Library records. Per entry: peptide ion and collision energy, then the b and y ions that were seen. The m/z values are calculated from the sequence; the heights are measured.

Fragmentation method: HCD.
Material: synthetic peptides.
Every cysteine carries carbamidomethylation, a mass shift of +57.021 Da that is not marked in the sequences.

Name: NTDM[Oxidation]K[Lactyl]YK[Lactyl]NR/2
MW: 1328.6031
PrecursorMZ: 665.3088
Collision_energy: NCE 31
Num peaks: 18
175.119 100 y1
216.098 36 b2
289.162 44 y2
331.125 8 b3
426.732 4 y5^2
478.160 6 b4
489.278 57 y3
500.250 9 y6^2
557.763 5 y7^2
578.253 1 b8^2
608.287 1 y8^2
652.341 54 y4
678.276 4 b5
841.340 1 b6
852.457 36 y5
999.493 13 y6
1114.520 22 y7
1215.567 1 y8

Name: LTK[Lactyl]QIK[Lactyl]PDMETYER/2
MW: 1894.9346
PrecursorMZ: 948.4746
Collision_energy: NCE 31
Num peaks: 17
175.119 51 y1
215.139 3 b2
304.162 3 y2
415.255 13 b3
467.225 4 y3
472.195 1 y7^2
520.721 2 y8^2
543.314 19 b4
568.273 9 y4
656.398 10 b5
697.315 1 y5
828.356 17 y6
943.383 6 y7
1040.435 100 y8
1240.551 52 y9
1353.635 21 y10
1481.694 11 y11

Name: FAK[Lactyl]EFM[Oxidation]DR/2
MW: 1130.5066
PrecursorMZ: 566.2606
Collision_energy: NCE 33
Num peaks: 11
175.119 76 y1
219.113 25 b2
290.146 9 y2
419.229 41 b3
437.181 21 y3
457.208 34 y6^2
492.726 5 y7^2
584.250 64 y4
713.292 100 y5
913.408 64 y6
984.445 29 y7